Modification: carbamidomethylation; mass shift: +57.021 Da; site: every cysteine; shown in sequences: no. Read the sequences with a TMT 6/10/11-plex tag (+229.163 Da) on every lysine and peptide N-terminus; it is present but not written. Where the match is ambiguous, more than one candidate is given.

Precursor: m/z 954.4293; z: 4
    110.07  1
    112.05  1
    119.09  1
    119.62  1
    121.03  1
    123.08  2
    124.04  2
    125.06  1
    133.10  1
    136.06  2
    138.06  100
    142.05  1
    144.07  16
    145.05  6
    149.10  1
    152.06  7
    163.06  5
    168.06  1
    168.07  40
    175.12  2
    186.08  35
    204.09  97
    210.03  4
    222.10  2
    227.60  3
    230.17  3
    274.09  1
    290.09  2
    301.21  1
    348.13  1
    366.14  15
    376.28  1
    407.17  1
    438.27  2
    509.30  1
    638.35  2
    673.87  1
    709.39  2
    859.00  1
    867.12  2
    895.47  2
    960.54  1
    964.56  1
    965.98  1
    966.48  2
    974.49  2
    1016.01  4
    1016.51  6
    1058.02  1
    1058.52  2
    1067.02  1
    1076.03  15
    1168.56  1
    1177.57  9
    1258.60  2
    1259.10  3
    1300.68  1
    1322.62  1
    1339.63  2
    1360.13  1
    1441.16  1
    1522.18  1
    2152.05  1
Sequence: AHAEAWHLYNSTYR with an N-glycan of about 1867 Da, composition not settled
Certainty: good
Alternatives: nothing close
Peak identities: 110.07 is immonium H | 138.06 is oxonium HexNAc fragment | 144.07 is oxonium HexNAc fragment | 168.07 is oxonium HexNAc-2H2O | 175.12 is y1 | 186.08 is oxonium HexNAc-H2O | 204.09 is oxonium HexNAc | 230.17 is tag ion | 301.21 is b1 | 366.14 is oxonium HexHexNAc | 438.27 is b2 | 509.30 is b3 | 638.35 is b4 | 709.39 is b5 | 895.47 is b6 | 974.49 is Y0++ | 1076.03 is Y1++ | 1177.57 is Y2++ | 1258.60 is Y3++ | 1259.10 is Y3++ isotope | 1339.63 is Y4++

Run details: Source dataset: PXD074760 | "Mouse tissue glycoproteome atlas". Organism(s): Mus musculus. The sample: strain: C57BL/6N; material: small intestine; extract: glycopeptide enriched (ZIC-HILIC); sex: 5 male and 5 female mice plus pooled reference in one TMT set. Digested with trypsin. How were the spectra acquired? On Orbitrap Exploris 240, using HCD.